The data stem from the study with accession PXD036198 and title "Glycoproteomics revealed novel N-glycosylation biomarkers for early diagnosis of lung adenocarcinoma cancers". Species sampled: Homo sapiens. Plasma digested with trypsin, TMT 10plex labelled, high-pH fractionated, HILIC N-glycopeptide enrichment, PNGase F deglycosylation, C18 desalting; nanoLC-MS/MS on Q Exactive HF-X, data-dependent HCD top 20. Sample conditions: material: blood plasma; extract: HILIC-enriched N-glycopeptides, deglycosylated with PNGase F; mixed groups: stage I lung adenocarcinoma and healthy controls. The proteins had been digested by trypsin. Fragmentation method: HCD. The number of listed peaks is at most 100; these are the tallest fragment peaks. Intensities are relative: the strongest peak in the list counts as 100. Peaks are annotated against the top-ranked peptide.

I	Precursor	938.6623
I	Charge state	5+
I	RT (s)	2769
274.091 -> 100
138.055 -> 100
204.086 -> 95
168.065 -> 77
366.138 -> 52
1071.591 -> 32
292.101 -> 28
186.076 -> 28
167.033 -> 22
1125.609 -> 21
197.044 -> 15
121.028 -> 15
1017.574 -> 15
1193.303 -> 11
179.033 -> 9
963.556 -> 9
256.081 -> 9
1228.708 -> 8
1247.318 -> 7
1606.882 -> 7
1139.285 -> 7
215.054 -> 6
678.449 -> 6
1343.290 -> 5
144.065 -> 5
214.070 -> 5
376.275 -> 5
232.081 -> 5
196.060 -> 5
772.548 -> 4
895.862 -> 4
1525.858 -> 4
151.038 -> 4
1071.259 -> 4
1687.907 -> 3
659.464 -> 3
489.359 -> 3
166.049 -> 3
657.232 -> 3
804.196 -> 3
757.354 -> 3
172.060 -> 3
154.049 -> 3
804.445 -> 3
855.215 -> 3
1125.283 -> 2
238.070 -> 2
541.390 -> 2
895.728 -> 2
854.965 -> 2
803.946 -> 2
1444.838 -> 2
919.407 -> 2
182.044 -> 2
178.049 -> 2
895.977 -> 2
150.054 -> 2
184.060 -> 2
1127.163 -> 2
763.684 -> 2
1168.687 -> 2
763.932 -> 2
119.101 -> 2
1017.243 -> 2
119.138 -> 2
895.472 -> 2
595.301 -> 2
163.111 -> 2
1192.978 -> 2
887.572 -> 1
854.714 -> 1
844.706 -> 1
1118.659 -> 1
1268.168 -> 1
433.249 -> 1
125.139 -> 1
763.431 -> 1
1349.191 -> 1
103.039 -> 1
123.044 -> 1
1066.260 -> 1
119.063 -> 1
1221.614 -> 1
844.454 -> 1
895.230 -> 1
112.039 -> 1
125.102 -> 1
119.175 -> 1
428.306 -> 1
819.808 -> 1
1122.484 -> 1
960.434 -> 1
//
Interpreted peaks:
376.275 y1 +K(+229.16)
489.359 y2 +I
659.464 y4 +GL
772.548 y5 +I
887.572 y6 +D
428.306 b2 +(+229.16)-VV
541.390 b3 +L
678.449 b4 +H
138.055 ox HexNAc fragment
144.065 ox HexNAc fragment
168.065 ox HexNAc-2H2O
186.076 ox HexNAc-H2O
204.086 ox HexNAc
274.091 ox NeuAc-H2O
292.101 ox NeuAc
366.138 ox HexHexNAc
657.232 ox HexHexNAcNeuAc
1127.163 Y0++
1228.708 Y1++
Best hit: (+229.16)-VVLHPNYSQVDIGLIK(+229.16) plus an N-glycan near 2434 Da; its composition is open, taking the precursor as the M+2 isotope peak
Conf.: 90%
Also possible: none close
Neutral mass: 4688.275 Da